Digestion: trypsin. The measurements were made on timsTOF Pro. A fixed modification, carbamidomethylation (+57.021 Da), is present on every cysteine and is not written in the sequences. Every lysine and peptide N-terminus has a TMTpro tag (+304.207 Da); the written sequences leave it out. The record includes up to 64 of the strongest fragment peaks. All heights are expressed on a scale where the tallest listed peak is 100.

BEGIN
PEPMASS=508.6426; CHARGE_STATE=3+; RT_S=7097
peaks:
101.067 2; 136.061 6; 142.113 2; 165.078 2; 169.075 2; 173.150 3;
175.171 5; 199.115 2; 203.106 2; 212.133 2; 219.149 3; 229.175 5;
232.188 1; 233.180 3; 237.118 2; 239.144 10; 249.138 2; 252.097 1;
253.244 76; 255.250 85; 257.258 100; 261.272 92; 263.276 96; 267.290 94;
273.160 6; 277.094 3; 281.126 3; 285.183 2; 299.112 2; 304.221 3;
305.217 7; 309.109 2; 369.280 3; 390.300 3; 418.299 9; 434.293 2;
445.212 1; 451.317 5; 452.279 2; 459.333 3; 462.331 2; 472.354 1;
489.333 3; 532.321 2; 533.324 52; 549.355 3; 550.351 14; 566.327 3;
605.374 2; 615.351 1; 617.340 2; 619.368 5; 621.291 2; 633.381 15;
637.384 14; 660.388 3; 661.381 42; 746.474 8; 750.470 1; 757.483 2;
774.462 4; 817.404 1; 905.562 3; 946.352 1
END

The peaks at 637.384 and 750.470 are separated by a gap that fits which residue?
They sit 113.086 apart, and that matches leucine or isoleucine (L/I) (residue mass 113.084).

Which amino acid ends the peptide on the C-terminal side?
K = lysine.

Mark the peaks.
  390.300 a1
  418.299 b1
  434.293 y1-NH3
  451.317 y1
  533.324 b2
  619.368 y3-H2O
  633.381 a3
  637.384 y3
  661.381 b3
  746.474 a4
  750.470 y4
  774.462 b4

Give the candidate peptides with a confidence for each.
LDQIIEGK (probable)

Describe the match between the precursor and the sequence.
Computed m/z 508.6478, giving -10.2 ppm error.

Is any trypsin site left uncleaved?
None were missed.

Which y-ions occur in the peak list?
y1, y3 and y4.